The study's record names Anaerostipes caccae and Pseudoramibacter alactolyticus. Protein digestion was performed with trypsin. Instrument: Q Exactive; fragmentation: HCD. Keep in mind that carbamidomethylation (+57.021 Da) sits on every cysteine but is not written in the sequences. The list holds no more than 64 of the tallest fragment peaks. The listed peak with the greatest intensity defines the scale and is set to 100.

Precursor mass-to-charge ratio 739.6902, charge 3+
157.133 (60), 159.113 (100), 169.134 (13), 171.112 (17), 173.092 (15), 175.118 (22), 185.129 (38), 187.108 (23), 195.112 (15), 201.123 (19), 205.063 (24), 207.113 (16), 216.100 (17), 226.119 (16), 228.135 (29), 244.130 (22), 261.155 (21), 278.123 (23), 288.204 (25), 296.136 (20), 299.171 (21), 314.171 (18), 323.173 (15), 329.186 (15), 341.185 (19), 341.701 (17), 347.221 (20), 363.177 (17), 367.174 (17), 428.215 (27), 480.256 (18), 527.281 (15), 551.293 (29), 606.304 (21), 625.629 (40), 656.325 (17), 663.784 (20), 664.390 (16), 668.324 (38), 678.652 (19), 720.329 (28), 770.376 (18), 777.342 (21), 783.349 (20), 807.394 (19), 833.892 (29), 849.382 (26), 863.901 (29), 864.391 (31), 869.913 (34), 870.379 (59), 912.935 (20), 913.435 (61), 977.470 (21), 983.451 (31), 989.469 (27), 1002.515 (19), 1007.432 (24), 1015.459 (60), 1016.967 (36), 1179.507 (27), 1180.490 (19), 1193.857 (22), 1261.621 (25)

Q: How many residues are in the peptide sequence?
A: 20 residues in total.

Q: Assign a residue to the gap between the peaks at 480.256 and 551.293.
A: A difference of 71.037 is observed; it matches alanine (A), residue mass 71.037.

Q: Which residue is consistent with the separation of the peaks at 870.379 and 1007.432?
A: The peaks are 137.053 apart, matching histidine (H) with residue mass 137.059.

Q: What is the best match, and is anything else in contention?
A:
1. AIASHALNIFGDHSDVYACR [high, 99%]

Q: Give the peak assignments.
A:
- 157.133: a2
- 175.118: y1
- 185.129: b2
- 278.123: int(ASH-H2O)
- 296.136: int(ASH)
- 299.171: int(ALN)
- 367.174: int(ASHA)
- 480.256: b5
- 551.293: b6
- 663.784: y11^2
- 664.390: b7
- 668.324: y5
- 720.329: y12^2
- 777.342: y13^2
- 783.349: y6
- 833.892: y14^2
- 870.379: y7
- 1007.432: y8
- 1016.967: y18^2
- 1179.507: y10

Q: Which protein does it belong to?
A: Pyruvate:ferredoxin oxidoreductase (nifJ, B0MBA7, Anaerostipes caccae), residues 115 to 134.